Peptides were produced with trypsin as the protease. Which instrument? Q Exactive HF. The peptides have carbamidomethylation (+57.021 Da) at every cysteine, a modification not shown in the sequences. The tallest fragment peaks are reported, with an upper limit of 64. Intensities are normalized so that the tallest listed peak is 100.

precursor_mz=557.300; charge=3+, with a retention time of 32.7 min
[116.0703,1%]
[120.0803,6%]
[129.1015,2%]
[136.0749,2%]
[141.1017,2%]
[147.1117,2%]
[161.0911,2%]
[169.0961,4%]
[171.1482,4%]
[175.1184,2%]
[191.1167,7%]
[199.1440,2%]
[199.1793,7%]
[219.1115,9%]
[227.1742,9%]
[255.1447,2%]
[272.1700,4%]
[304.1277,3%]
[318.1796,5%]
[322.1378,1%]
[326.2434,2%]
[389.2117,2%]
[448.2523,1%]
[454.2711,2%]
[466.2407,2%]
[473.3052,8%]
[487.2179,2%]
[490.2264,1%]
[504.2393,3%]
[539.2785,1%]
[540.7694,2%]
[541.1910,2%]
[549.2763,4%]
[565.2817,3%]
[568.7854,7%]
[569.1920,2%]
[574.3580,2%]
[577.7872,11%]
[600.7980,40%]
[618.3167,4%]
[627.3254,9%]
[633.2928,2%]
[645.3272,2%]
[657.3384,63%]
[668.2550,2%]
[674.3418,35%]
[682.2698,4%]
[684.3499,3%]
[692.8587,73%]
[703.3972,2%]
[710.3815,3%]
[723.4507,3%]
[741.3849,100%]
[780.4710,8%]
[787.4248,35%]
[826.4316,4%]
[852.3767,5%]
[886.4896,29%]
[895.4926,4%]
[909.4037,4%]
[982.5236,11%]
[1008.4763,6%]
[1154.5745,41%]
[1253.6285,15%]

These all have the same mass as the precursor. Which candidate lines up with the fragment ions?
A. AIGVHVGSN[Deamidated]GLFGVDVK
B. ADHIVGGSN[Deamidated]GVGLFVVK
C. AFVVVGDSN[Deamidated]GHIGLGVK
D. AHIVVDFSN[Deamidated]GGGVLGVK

Answer: C

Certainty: firm
Ion assignments:
120.0803 → F immonium
129.1015 → y1-H2O
147.1117 → y1
191.1167 → a2
219.1115 → b2
318.1796 → b3
448.2523 → y9^2
473.3052 → y5
540.7694 → y11-NH3^2
549.2763 → y11^2
568.7854 → y12-H2O^2
577.7872 → y12^2
618.3167 → y13-H2O^2
627.3254 → y13^2
684.3499 → b14^2
723.4507 → y7
780.4710 → y8
895.4926 → y9
982.5236 → y10
1154.5745 → y12
1253.6285 → y13